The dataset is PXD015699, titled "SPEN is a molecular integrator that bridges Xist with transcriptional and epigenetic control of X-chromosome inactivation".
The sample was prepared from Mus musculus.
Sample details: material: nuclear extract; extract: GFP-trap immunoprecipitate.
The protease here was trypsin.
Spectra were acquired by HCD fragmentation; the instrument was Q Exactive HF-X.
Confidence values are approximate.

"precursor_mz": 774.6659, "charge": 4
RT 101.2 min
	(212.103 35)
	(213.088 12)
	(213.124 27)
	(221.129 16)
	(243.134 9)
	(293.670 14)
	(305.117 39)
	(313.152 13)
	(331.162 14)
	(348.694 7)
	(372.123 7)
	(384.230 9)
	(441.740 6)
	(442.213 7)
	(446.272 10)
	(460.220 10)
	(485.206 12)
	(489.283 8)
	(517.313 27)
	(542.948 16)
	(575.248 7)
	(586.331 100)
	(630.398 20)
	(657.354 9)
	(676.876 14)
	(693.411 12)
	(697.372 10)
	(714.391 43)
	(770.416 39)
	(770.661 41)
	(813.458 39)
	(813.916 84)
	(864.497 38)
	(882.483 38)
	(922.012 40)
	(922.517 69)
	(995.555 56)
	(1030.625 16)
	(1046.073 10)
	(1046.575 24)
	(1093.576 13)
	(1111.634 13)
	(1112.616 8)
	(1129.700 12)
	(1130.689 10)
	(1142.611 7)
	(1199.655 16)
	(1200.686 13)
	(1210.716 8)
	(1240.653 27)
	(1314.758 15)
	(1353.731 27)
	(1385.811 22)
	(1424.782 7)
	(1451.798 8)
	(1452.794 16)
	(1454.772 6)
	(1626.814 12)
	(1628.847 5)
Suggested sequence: QMELEIRPLFLVPDTNGFIDHLASLAR (90%)
PTMs: none
Molecular formula: C140H223N37O40S
Cleavages seen: 10 of 26
Protein match: Telomerase-binding protein EST1A (Smg6, P61406)
Location: 1237-1263
Organism: Mus musculus
Precursor neutral mass: 3094.634 Da
Order not fixed by the main ion series: Q1-V12, P13-T15, S24-R27
Marked peaks: b3-NH3 at 372.123; y7^2+ at 384.230; y8^2+ at 441.740; b7-NH3^2+ at 442.213; y4 at 446.272; b4-NH3 at 485.206; y9-H2O^2+ at 489.283; y5 at 517.313; y15^3+ at 542.948; y6 at 630.398; y12^2+ at 657.354; b11-H2O^2+ at 676.876; p-NH3^4+ at 770.416; p-NH3^4+ 13C at 770.661; y15^2+ at 813.916; y8 at 882.483; y9 at 995.555; b9-NH3 at 1093.576; y10 at 1142.611; y11 at 1199.655; b10-NH3 at 1240.653; b11-NH3 at 1353.731; b12-H2O at 1451.798; b12-NH3 at 1452.794; y15 at 1626.814